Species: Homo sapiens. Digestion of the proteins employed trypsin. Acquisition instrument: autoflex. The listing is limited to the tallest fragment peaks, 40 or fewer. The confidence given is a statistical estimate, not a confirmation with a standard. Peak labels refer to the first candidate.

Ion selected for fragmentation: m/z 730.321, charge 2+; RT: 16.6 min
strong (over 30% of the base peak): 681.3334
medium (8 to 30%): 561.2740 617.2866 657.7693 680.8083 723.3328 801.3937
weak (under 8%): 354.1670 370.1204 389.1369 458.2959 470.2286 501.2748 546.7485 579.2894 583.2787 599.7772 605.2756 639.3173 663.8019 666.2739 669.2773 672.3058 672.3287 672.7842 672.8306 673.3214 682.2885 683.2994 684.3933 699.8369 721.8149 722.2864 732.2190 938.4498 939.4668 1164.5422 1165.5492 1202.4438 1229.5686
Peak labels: 561.2740 b5-H3PO4 | 605.2756 y5 | 617.2866 y11-H3PO4^2 | 666.2739 y11^2 | 681.3334 precursor-H3PO4^2 | 721.8149 precursor-NH3^2 | 801.3937 y7 | 938.4498 y8 | 1164.5422 y10 | 1165.5492 y10+i
What it could be:
1. KS[Phospho]PEHPVDDIDK, probability 0.90
Matched intensity: 55% | Cleavages seen: 5 of 11 | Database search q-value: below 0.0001 | Organism: Homo sapiens | Precursor neutral mass: 1458.627 Da